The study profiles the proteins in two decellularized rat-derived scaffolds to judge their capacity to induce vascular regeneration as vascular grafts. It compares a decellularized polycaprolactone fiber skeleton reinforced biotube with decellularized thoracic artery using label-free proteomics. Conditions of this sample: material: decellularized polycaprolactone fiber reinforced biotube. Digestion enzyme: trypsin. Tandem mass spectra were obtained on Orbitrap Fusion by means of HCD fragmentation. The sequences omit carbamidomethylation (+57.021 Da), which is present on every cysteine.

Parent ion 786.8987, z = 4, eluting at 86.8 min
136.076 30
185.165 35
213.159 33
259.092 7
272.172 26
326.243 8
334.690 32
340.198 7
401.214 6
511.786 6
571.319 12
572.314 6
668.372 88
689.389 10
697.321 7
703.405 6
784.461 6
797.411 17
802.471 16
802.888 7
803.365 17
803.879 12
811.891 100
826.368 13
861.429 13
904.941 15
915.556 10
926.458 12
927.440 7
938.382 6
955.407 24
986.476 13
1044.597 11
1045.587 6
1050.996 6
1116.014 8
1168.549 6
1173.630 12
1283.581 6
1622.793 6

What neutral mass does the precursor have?
3143.566 Da, which is the difference m/z − 1.00728 multiplied by 4.

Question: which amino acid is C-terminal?
The residue is arginine (R).

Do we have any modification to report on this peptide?
None.

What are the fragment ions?
ion	m/z
y2	272.172
y3	401.214
y5	571.319
y6	668.372
y6++	334.690
y7	797.411
y8	926.458
y10	1168.549
y11	1283.581
y14++	811.891
y15++	861.429
y16++	904.941
y17++	986.476
y18++	1050.996
b2	213.159
b3	326.243
b6	689.389
b7	802.471
b8	915.556
b9	1044.597
b10	1173.630
y14-H2O++	802.888
b7-H2O	784.461
a2	185.165
EE internal	259.092
PNK internal	340.198
Imm-Y	136.076

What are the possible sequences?
1. IVLFDTLLEEYSVPNKDNQEEPGLEPR [0.99]

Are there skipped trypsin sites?
After K16; 1 in total.

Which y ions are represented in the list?
y2, y3, y5, y6, y7, y8, y10, y11, y14, y15, y16, y17 and y18.